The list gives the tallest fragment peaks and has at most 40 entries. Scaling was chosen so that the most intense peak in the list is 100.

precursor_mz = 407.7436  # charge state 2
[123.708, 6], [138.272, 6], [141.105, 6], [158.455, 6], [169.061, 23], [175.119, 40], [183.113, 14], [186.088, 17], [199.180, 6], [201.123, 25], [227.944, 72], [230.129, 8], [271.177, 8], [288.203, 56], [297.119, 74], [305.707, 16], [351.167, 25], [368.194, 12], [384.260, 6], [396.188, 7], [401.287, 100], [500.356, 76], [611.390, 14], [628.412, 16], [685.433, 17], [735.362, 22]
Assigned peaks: 175.119 is y1 +R | 288.203 is y2 +L | 401.287 is y3 +L | 500.356 is y4 +V | 628.412 is y5 +Q | 685.433 is y6 +G | 271.177 is y2-NH3 | 384.260 is y3-NH3 | 611.390 is y5-NH3 | 169.061 is b2-H2O | 297.119 is b3-H2O | 396.188 is b4-H2O | 186.088 is int(GQ)
ID: EGQVLLR - very strong
Molecular formula: C35H63N11O11; Monoisotopic mass: 813.4709 Da; Intensity explained: 67%; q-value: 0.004

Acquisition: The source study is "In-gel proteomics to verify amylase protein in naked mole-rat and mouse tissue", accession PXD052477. Organisms in this study: Mus musculus and Heterocephalus glaber. Sample conditions: extract: in-gel tryptic digest. Enzymatic digestion was performed using trypsin. Setup: Orbitrap Exploris 480, HCD.